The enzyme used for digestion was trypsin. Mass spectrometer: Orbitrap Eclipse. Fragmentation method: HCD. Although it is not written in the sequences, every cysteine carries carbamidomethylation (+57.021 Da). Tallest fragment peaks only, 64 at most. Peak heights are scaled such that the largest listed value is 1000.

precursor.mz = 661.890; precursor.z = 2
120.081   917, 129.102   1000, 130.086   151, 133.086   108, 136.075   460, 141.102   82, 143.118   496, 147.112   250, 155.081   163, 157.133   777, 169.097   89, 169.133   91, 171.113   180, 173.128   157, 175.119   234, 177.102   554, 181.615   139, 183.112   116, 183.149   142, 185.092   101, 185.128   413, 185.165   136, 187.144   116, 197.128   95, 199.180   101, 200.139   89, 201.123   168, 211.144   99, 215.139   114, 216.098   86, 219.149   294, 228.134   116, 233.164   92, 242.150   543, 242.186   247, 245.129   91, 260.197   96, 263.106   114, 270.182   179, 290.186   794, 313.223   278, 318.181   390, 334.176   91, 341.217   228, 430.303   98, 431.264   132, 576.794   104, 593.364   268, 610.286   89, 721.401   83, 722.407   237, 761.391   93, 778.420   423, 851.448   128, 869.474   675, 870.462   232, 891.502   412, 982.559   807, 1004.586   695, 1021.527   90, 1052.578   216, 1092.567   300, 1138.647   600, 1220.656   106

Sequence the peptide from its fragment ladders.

The neutral mass is 1321.765 Da for the 2+ precursor at m/z 661.890.

Take water plus a proton (19.018) as the start and read the y series from the C-terminus:
y1 147.112: +128.094 = K
y2 260.197: +113.085 = L/I
y4 430.303: +170.106 = a mass that would fit A + V, or G + L/I
y5 593.364: +163.061 = Y
y6 722.407: +129.043 = E
y7 869.474: +147.067 = F
y8 982.559: +113.085 = L/I
y? 1138.647: +156.088 = a mass that would fit R, or G + V
Gap from the last y ion to MH+: 184.13 = a mass that would fit A + L/I

The b ladder begins at 1.007 (a proton) and is read from the N-terminus:
b2 185.128: +184.121 = a mass that would fit A + L/I
b3 242.150: +57.022 = G
b4 341.217: +99.067 = V

Partial sequence: [gap 184.121]GVLFEY[gap 170.106]LK. Any L could be I.

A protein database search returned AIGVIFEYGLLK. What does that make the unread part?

- AI: calculated 184.121, observed 184.121
- GL: calculated 170.106, observed 170.106
The peptide's calculated mass is 1321.765 Da.

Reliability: 99%
Marked peaks: {"120.081": "imm F", "129.102": "y1-H2O", "130.086": "y1-NH3", "136.075": "imm Y", "147.112": "y1", "157.133": "a2", "185.128": "b2", "242.150": "b3", "242.186": "y2-H2O", "260.197": "y2", "270.182": "int IGV", "313.223": "a4", "341.217": "b4", "430.303": "y4", "593.364": "y5", "722.407": "y6", "869.474": "y7", "982.559": "y8", "1138.647": "y10"}
Looks chimeric with: FVSDGIFKAELNEFLTR/3 at m/z 662.68, with y1 175.119, b3 334.176, y8 1021.527, y9 1092.567, y10 1220.656